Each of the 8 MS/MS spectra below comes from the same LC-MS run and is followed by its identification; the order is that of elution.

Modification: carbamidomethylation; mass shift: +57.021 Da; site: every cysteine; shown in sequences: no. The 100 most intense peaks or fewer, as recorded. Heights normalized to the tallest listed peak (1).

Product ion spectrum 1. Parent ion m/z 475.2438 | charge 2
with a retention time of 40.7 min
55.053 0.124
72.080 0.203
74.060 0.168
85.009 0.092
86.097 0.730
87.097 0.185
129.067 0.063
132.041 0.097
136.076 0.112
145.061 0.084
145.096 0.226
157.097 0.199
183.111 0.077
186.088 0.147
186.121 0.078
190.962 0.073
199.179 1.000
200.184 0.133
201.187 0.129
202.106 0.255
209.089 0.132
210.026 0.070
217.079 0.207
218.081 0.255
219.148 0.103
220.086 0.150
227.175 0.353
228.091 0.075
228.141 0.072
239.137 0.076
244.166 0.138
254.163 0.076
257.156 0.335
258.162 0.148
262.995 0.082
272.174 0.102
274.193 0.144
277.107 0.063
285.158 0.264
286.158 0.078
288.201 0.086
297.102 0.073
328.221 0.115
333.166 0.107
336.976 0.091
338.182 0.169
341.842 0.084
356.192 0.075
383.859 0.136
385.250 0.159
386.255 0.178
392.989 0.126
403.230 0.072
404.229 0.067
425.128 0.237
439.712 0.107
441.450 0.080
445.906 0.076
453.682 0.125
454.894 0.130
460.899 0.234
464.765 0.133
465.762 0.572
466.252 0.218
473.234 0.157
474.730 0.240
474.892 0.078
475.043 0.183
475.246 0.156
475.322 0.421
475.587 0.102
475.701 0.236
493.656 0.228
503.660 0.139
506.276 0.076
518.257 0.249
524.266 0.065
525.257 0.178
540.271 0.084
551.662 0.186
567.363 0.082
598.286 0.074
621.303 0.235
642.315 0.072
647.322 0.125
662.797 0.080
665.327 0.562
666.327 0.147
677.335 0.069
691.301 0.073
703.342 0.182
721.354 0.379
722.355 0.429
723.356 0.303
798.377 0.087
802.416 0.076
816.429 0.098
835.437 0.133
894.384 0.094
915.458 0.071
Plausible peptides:
#1 AGGVFEDVR (prob. 0.90)
Mods: none
Mass error: +6.9 ppm
Bonds covered: 5 of 8
Fragment annotation: y_2 at 274.193, y_4 at 518.257, y_5 at 665.327, y_5^2 at 333.166, b_2 at 129.067, b_3 at 186.088, b_4 at 285.158, y_2-NH3 at 257.156, y_5-H2O at 647.322, precursor^2 at 475.246, imm(V) at 72.080, y_5 isotope at 666.327

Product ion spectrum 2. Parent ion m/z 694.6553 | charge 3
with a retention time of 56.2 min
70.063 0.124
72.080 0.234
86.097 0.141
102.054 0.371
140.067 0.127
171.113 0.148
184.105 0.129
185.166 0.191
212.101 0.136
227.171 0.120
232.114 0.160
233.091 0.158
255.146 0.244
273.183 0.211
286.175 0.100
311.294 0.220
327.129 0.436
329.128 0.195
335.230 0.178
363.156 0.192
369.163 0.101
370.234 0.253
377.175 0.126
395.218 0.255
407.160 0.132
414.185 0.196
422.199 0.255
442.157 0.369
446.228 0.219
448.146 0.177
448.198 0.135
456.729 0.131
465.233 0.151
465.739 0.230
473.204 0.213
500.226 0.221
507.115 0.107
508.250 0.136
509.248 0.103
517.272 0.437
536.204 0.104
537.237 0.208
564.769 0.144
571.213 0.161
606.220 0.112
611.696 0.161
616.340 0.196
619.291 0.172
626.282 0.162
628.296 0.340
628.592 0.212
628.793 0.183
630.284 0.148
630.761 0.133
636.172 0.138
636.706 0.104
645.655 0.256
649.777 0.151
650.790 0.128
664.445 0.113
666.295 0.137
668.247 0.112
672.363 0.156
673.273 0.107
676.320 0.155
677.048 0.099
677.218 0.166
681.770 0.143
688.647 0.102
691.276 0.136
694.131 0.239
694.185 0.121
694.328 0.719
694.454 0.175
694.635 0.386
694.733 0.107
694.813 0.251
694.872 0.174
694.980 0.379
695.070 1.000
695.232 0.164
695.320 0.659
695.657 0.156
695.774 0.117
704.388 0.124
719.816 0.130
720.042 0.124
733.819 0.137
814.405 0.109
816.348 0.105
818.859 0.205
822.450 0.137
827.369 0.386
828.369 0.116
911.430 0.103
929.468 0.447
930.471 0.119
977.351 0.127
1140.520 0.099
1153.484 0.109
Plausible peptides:
#1 AHEAVGFDPNDPESVAEAAR (prob. 0.90)
Mods: none
Mass error: -0.5 ppm
Bonds covered: 6 of 19
Fragment annotation: y_4 at 446.228, y_5 at 517.272, y_6 at 616.340, y_9 at 929.468, y_9^2 at 465.233, y_12^2 at 628.296, b_5 at 508.250, b_8 at 827.369, b_8^2 at 414.185, b_11 at 1153.484, b_14^2 at 733.819, b_16^2 at 818.859, y_8-H2O at 814.405, y_9-NH3^2 at 456.729, y_11-H2O at 1140.520, y_12-H2O^2 at 619.291, b_13-NH3^2 at 681.770, precursor-H2O^3 at 688.647, DPN internal at 327.129, DPND internal at 442.157, imm(P) at 70.063, imm(V) at 72.080, imm(E) at 102.054, y_12^2 isotope at 628.793, b_8 isotope at 828.369, y_9 isotope at 930.471

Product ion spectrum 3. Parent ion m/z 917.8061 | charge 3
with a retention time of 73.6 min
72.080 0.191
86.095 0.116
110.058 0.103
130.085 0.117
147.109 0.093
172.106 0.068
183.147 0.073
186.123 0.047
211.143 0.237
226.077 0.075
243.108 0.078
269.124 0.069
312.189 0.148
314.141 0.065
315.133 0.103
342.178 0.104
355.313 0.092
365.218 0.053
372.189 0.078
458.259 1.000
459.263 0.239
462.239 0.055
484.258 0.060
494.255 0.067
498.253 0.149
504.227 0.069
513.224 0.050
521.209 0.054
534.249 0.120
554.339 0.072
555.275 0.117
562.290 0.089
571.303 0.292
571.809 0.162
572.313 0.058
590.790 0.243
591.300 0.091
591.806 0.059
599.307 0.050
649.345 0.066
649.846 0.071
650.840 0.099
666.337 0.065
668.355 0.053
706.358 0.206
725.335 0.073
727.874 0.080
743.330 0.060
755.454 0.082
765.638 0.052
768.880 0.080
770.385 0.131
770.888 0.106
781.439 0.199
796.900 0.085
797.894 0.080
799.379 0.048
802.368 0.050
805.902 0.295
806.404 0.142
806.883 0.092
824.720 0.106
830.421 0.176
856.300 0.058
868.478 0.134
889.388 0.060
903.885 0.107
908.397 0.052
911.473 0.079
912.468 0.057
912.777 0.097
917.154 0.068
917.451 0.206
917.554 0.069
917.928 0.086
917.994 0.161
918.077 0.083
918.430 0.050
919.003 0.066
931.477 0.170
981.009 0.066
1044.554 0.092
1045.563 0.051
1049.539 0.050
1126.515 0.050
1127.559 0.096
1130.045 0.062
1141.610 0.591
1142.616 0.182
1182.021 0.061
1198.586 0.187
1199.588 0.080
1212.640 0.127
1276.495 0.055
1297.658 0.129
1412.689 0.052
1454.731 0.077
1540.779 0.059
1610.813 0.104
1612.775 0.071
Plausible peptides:
#1 IPVDGSVLSGDSAVNQAPITGESVPVDK (prob. 0.90)
Mods: none
Mass error: -0.3 ppm
Bonds covered: 13 of 27
Fragment annotation: y_4 at 458.259, y_8 at 830.421, y_9 at 931.477, y_10 at 1044.554, y_11 at 1141.610, y_11^2 at 571.303, y_12 at 1212.640, y_14 at 1454.731, y_14^2 at 727.874, b_2 at 211.143, b_7 at 668.355, b_8 at 781.439, b_9 at 868.478, b_12 at 1127.559, b_13 at 1198.586, b_14 at 1297.658, b_17 at 1610.813, y_1-NH3 at 130.085, y_11-H2O^2 at 562.290, y_15-NH3^2 at 768.880, a_2 at 183.147, NQ internal at 243.108, PIT internal at 312.189, VNQ internal at 342.178, PITGE internal at 498.253, PVDGSV internal at 555.275, imm(V) at 72.080, imm(L/I) at 86.095, y_4 isotope at 459.263, y_11^2 isotope at 571.809, y_11^2 2nd isotope at 572.313, y_10 isotope at 1045.563, y_11 isotope at 1142.616, b_13 isotope at 1199.588

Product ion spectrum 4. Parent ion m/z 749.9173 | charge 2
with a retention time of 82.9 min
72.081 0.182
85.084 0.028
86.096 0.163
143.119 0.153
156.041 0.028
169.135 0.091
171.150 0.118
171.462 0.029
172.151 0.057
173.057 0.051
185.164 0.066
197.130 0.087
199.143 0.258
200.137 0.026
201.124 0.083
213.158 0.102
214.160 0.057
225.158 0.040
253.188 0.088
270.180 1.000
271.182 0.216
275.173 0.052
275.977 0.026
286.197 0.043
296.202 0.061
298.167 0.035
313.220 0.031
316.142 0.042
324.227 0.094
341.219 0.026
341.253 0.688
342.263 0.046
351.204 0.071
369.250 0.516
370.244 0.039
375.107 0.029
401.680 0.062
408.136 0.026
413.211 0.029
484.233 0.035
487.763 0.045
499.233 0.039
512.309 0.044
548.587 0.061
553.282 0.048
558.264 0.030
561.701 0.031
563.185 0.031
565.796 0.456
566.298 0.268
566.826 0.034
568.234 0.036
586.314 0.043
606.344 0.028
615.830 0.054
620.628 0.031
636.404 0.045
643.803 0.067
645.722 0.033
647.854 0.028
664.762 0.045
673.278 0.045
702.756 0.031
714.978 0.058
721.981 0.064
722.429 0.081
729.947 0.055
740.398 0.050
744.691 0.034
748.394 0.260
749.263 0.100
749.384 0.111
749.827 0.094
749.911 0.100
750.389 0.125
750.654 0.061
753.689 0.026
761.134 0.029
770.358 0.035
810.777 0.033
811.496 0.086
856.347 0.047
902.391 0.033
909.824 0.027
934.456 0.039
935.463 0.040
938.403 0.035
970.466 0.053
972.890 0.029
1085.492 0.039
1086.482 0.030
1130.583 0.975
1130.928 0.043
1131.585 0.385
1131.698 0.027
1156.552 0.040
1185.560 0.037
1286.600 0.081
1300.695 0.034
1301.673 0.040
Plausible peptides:
#1 VVAVPVADPLTFDR (prob. 0.90)
Mods: none
Mass error: +0.6 ppm
Bonds covered: 5 of 13
Fragment annotation: y_8 at 934.456, y_10 at 1130.583, y_10^2 at 565.796, y_12 at 1300.695, b_2 at 199.143, b_3 at 270.180, b_4 at 369.250, b_7 at 636.404, a_2 at 171.150, a_4 at 341.253, precursor^2 at 749.911, VP-CO internal at 169.135, VP internal at 197.130, imm(V) at 72.081, imm(L/I) at 86.096, b_3 isotope at 271.182, y_10^2 isotope at 566.298, y_8 isotope at 935.463, y_10 isotope at 1131.585

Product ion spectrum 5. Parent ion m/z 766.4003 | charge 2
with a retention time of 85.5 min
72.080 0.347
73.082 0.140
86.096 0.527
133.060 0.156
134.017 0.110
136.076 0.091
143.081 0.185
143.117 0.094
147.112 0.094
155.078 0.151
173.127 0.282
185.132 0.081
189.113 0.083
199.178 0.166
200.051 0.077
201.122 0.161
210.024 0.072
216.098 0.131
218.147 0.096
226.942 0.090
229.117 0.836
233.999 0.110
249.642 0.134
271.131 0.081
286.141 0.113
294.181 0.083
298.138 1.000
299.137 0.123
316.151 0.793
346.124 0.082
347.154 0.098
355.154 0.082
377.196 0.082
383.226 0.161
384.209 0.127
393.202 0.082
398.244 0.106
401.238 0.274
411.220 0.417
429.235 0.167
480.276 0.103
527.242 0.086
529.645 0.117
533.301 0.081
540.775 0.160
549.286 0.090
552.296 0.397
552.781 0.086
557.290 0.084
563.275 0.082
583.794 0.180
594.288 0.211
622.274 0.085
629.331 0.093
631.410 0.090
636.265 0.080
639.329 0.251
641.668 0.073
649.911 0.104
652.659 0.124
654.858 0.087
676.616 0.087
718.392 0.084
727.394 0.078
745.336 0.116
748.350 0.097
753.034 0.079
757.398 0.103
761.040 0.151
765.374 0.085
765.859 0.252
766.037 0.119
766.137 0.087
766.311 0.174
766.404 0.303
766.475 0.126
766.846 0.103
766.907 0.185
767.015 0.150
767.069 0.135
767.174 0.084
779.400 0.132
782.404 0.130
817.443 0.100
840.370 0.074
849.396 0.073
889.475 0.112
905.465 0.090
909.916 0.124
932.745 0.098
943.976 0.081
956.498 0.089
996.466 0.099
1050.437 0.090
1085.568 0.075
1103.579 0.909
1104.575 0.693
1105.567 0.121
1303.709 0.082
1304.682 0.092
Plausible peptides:
#1 VESIPTVTTFYFK (prob. 0.90)
Mods: none
Mass error: -7.1 ppm
Bonds covered: 6 of 12
Fragment annotation: y_1 at 147.112, y_2 at 294.181, y_7 at 905.465, y_9 at 1103.579, y_9^2 at 552.296, y_11 at 1303.709, b_2 at 229.117, b_3 at 316.151, b_4 at 429.235, y_9-H2O at 1085.568, b_3-H2O at 298.138, b_4-H2O at 411.220, a_2 at 201.122, a_4 at 401.238, precursor-H2O^2 at 757.398, precursor^2 at 766.404, imm(V) at 72.080, imm(L/I) at 86.096, imm(Y) at 136.076, precursor^2 isotope at 766.907, y_9 isotope at 1104.575

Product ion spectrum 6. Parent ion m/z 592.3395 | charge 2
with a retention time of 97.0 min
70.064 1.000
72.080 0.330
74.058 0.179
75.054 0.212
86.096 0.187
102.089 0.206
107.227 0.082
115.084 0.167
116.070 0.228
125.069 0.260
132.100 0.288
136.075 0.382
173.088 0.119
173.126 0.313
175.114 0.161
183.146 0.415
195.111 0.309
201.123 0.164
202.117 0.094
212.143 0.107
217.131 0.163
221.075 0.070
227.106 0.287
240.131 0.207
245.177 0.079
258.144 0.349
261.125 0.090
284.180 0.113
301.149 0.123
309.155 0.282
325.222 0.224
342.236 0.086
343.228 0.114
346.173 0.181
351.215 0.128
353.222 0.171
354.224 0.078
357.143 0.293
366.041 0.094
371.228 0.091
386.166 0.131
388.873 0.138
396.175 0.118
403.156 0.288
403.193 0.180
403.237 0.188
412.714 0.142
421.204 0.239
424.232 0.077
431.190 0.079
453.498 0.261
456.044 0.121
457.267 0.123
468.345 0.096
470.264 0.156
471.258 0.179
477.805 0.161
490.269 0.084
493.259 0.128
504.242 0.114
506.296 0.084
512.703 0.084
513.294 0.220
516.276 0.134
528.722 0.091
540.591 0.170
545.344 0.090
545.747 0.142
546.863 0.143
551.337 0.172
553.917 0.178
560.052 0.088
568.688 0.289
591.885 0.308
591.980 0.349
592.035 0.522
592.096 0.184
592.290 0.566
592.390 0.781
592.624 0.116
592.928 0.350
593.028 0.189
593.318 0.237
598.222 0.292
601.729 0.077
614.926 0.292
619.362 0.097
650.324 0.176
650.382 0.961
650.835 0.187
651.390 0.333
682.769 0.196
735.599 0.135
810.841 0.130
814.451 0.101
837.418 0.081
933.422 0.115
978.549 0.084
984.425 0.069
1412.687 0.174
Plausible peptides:
#1 GLSIYPPNPLI (prob. 0.99)
Mods: none
Mass error: -0.3 ppm
Bonds covered: 5 of 10
Fragment annotation: y_1 at 132.100, y_3 at 342.236, y_6 at 650.382, b_3 at 258.144, b_4 at 371.228, b_3-H2O at 240.131, b_4-H2O at 353.222, b_5-H2O at 516.276, PPN internal at 309.155, IYPP internal at 471.258, imm(P) at 70.064, imm(L/I) at 86.096, imm(Y) at 136.075, b_4-H2O isotope at 354.224, y_6 isotope at 651.390

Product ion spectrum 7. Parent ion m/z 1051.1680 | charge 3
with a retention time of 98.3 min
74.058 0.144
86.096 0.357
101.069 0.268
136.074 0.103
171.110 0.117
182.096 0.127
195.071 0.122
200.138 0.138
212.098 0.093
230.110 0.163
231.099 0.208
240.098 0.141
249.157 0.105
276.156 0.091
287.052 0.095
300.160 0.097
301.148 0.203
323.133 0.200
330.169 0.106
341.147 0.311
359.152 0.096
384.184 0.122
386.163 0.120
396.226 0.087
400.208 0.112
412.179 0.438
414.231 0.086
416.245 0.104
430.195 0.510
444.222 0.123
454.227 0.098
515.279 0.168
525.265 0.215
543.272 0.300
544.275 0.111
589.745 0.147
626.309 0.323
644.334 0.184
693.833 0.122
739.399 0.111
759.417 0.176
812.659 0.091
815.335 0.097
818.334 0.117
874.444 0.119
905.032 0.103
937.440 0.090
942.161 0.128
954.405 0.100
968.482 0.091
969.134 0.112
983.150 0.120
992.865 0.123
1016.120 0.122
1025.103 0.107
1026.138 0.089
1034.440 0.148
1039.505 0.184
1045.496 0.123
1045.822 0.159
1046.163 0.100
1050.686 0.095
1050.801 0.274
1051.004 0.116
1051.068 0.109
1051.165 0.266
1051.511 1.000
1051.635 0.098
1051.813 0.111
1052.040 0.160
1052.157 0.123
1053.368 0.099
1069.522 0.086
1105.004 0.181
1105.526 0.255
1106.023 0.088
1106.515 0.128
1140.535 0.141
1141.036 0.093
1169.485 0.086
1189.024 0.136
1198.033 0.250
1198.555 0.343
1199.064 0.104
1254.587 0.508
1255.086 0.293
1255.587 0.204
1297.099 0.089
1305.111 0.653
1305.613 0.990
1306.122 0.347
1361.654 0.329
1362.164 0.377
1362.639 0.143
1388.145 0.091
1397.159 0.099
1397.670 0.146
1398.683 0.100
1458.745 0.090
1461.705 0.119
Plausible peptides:
#1 ETQALTLDAGYDYDHDVGSLLDQELLEK (prob. 0.99)
Mods: none
Mass error: -1.9 ppm
Bonds covered: 15 of 27
Fragment annotation: y_1^2 at 74.058, y_2 at 276.156, y_6 at 759.417, y_7 at 874.444, y_13 at 1458.745, y_16^2 at 937.440, y_19^2 at 1105.004, y_20^2 at 1140.535, y_21^2 at 1198.033, y_22^2 at 1254.587, y_23^2 at 1305.111, y_24^2 at 1361.654, y_25^2 at 1397.159, b_2 at 231.099, b_3 at 359.152, b_4 at 430.195, b_5 at 543.272, b_6 at 644.334, b_17^2 at 954.405, y_21-H2O^2 at 1189.024, y_25-H2O^2 at 1388.145, b_3-H2O at 341.147, b_4-H2O at 412.179, b_5-H2O at 525.265, b_6-H2O at 626.309, b_7-H2O at 739.399, a_5 at 515.279, precursor^3 at 1051.165, TQ internal at 230.110, TQA internal at 301.148, TQAL internal at 414.231, imm(L/I) at 86.096, imm(Q) at 101.069, imm(Y) at 136.074, b_5 isotope at 544.275, y_20^2 isotope at 1141.036, y_22^2 isotope at 1255.086, y_22^2 2nd isotope at 1255.587, y_23^2 isotope at 1305.613, y_23^2 2nd isotope at 1306.122, y_24^2 isotope at 1362.164, y_25^2 isotope at 1397.670

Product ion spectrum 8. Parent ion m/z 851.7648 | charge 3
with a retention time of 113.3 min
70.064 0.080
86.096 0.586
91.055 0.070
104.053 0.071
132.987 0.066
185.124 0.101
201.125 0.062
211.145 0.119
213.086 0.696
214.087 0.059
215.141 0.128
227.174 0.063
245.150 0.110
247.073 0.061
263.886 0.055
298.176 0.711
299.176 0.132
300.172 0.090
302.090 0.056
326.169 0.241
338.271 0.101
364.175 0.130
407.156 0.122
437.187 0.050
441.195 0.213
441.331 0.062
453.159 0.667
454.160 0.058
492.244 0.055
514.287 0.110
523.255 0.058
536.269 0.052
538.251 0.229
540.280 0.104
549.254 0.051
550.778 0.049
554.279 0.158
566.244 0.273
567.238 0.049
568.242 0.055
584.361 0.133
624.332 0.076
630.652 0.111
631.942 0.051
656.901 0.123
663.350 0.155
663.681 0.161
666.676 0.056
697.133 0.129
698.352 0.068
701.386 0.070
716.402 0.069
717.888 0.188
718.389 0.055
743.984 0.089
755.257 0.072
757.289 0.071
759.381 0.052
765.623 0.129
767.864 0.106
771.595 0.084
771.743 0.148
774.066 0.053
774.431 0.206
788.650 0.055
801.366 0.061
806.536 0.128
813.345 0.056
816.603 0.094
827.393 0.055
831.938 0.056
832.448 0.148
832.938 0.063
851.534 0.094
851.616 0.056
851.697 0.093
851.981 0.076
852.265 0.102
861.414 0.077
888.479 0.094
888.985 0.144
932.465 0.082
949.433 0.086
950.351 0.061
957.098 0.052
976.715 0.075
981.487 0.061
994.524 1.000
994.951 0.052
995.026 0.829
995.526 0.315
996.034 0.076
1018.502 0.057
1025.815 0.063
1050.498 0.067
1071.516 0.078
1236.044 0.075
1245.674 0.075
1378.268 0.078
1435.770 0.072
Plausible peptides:
#1 [-17.0265]-QEPDIPDLDLPANIVLEGTHLDR (prob. 0.90)
Mods: cyclisation to pyroglutamate on the N-terminus
Mass error: -1.3 ppm
Bonds covered: 9 of 22
Fragment annotation: y_4 at 540.280, y_6 at 698.352, y_7 at 827.393, y_13^2 at 717.888, y_14^2 at 774.431, y_15^2 at 831.938, y_16^2 at 888.479, y_18^2 at 994.524, b_4 at 453.159, b_5 at 566.244, y_4-NH3 at 523.255, a_2 at 213.086, a_5 at 538.251, PDI internal at 326.169, DIPD internal at 441.195, PDLDL internal at 554.279, imm(P) at 70.064, imm(L/I) at 86.096, a_2 isotope at 214.087, b_4 isotope at 454.160, y_13^2 isotope at 718.389, y_16^2 isotope at 888.985, y_18^2 isotope at 995.026, y_18^2 2nd isotope at 995.526, y_18^2 3rd isotope at 996.034

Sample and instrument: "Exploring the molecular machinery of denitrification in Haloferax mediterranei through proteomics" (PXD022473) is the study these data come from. The analysed material came from Haloferax mediterranei ATCC 33500. Sample conditions: strain: R-4 (ATCC 33500); material: membrane fraction (detergent micelles); genotype: wild type; treatment: anaerobic with 50 mM nitrate (denitrifying); time: 6 days anaerobic incubation; medium: 20% salt water with 0.5% yeast extract; extract: Triton X-100 solubilised membrane proteins; method: reversed-phase peptide LC, positive ESI QTOF, Auto MS/MS. The protease here was trypsin. Fragmentation was carried out by CID.